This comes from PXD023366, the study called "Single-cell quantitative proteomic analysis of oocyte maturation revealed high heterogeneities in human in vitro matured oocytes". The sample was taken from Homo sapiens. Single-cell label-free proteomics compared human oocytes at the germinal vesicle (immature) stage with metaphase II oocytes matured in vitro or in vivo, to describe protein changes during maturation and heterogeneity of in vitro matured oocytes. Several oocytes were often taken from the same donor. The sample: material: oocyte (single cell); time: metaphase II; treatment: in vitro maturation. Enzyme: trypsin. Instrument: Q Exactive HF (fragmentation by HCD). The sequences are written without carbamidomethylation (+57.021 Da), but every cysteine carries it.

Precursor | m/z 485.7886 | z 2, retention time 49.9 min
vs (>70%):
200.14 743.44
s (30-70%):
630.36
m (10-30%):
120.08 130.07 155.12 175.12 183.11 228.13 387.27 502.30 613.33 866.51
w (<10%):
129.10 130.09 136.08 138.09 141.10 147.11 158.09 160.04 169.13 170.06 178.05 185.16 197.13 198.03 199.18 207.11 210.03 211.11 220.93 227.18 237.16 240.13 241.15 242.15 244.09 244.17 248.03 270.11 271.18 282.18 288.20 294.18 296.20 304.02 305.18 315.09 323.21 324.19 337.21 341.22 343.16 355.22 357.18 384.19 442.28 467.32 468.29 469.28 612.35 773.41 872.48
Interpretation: NLLQDVLR
Confidence in the match: 99%
Elemental formula: C42H75N13O13; Mass error: +2.0 ppm; Explained intensity: 64%; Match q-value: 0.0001; Protein: L-fucose kinase (FCSK, Q8N0W3); Position in protein: 940-947; Taxon: Homo sapiens
Identified fragments:
- 158.09: y1-NH3
- 175.12: y1
- 199.18: int(LL-CO)
- 200.14: a2
- 211.11: b2-NH3
- 227.18: int(LL)
- 228.13: b2
- 242.15: int(LQ)
- 244.09: int(QD)
- 271.18: y2-NH3
- 288.20: y2
- 323.21: b3-H2O
- 324.19: b3-NH3
- 341.22: b3
- 343.16: int(QDV)
- 357.18: int(LQD)
- 387.27: y3
- 469.28: b4
- 502.30: y4
- 612.35: y5-H2O
- 613.33: y5-NH3
- 630.36: y5
- 743.44: y6